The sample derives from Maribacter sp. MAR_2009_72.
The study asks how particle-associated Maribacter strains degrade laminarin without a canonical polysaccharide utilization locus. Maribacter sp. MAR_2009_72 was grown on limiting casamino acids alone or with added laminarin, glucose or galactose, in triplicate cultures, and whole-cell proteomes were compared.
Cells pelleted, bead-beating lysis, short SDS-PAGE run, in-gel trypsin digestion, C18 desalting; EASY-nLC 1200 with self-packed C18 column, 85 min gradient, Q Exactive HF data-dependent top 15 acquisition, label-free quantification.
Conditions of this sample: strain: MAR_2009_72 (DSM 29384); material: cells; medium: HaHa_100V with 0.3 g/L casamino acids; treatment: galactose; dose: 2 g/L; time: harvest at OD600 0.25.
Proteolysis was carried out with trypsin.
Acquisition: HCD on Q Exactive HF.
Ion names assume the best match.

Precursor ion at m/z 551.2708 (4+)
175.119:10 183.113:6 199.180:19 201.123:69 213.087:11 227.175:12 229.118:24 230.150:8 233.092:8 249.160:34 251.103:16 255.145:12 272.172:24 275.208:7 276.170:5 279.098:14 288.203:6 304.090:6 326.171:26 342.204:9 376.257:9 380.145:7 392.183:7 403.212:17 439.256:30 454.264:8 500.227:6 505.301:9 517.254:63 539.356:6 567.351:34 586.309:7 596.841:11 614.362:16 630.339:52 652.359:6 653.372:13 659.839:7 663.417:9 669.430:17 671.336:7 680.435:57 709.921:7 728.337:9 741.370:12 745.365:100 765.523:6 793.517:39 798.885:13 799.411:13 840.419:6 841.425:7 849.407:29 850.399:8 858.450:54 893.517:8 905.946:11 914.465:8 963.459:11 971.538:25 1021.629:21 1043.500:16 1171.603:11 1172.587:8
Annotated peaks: y2 at 275.208, y3 at 376.257, y4 at 505.301, y5 at 652.359, y7 at 914.465, y8 at 1043.500, y9 at 1171.603, y9++ at 586.309, y10++ at 659.839, y11++ at 741.370, y12++ at 798.885, y14++ at 905.946, y15++ at 963.459, b3 at 392.183, a2 at 249.160
Possible sequences:
1. IYDLTDYFKEDFFETKK: 0.99
Error: -1.3 ppm | Explained intensity: 15%